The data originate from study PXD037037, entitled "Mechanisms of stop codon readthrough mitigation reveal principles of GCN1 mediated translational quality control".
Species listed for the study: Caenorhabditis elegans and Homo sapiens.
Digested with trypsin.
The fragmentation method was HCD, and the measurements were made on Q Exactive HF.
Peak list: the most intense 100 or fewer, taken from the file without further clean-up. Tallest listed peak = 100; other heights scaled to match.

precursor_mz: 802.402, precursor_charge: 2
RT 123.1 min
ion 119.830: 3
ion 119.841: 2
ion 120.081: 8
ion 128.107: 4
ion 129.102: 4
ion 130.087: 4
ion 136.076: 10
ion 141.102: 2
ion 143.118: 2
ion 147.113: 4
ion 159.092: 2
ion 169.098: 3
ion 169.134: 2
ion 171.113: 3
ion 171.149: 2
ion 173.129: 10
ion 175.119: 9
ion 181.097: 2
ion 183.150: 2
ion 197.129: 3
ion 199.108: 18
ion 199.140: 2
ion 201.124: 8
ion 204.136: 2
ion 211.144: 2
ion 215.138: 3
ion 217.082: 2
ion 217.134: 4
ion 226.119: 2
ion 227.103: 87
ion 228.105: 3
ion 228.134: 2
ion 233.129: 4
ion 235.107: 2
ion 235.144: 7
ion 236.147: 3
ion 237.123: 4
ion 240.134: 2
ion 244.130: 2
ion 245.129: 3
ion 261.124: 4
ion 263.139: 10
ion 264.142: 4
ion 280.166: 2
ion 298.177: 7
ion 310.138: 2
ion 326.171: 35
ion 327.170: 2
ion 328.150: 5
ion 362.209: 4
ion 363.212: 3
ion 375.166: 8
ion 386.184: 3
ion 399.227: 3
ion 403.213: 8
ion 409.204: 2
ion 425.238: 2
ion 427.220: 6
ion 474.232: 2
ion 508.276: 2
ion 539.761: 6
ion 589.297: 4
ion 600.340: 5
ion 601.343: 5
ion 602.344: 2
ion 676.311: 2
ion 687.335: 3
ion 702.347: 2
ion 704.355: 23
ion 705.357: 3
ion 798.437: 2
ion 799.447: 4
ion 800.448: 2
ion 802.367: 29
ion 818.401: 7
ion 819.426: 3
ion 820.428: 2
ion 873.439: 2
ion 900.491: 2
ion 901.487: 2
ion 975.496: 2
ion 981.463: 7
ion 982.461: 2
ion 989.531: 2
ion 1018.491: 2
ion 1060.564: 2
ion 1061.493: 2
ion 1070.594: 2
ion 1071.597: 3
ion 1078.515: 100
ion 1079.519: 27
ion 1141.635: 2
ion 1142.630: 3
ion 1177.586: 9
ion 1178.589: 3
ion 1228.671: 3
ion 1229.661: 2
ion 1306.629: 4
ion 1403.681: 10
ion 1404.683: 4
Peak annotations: 1078.515 y9, 227.103 internal PE, 326.171 internal PEV, 1079.519 y9 isotope, 704.355 y6, 199.108 internal TP, 136.076 Imm-Y, 173.129 a2, 1403.681 y12, 1177.586 y10, 175.119 y1, 120.081 Imm-F, 375.166 internal PYN, 201.124 b2, 403.213 y3, 298.177 b3, 981.463 y8, 818.401 y7, 427.220 b4, 539.761 y9²⁺, 328.150 internal TPE, 233.129 internal PY-CO, 217.134 internal FP-CO, 261.124 internal PY, 589.297 y10²⁺, 1306.629 y11, 1404.683 y12 isotope, 228.105 internal PE isotope, 386.184 y3-NH3, 245.129 internal FP, 1178.589 y10 isotope, 171.113 internal TP-CO, 705.357 y6 isotope, 399.227 a4, 687.335 y6-NH3, 197.129 internal VP, 676.311 internal PYNPGF, 280.166 b3-H2O, 508.276 b5-H2O, 1061.493 y9-NH3, 181.097 internal TP-H2O, 169.134 internal VP-CO, 310.138 internal TPE-H2O, 702.347 y12²⁺, 982.461 y8 isotope
Putative peptide: VTPEVPYNPGFPMR (prob. 0.99)
Formula: C74H110N18O20S
Monoisotopic mass: 1602.7864 Da
Observed mass: 1602.789 Da
Residues the ladder does not order: V1-T2, P9-F11, P12-M13